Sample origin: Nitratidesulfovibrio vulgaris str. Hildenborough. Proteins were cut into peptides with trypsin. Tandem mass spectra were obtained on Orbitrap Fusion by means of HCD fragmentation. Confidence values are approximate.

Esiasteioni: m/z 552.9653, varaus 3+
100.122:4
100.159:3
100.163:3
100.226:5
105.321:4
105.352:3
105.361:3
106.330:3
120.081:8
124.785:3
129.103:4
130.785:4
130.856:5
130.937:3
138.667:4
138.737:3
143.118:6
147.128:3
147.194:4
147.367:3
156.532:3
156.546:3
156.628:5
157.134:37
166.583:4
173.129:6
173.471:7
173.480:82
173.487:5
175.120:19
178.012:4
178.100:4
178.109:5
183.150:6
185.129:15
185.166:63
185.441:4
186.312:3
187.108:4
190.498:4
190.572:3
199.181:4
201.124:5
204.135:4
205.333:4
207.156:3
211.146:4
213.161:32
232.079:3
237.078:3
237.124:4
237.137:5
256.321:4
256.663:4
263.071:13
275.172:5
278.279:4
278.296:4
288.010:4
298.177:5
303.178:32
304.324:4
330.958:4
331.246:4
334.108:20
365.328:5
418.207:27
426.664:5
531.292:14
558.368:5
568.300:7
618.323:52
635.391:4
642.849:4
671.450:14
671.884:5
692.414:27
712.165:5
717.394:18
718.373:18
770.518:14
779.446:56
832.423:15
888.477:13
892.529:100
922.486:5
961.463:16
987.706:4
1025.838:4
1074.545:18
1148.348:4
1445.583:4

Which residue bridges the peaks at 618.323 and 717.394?
The distance between the peaks is 99.071, which fits the residue mass of valine (V), 99.068.

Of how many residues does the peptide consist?
Peptide length = 16 residues.

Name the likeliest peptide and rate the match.
AITSPLLEDVSIDGAR (0.99)

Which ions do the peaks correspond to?
175.12	y1 +R
303.18	y3 +GA
418.21	y4 +D
531.29	y5 +I
618.32	y6 +S
717.39	y7 +V
832.42	y8 +D
961.46	y9 +E
1074.55	y10 +L
642.85	y12++ +PL
185.13	b2 +AI
922.49	b9-H2O
157.13	a2
298.18	int SPL
568.30	int PLLED
Apparently also in the isolation window: M[Oxidation]DAVLGLIAGK (2+), giving y2 204.14, b2 263.07, y3 275.17, b3 334.11, y7 671.45, y8 770.52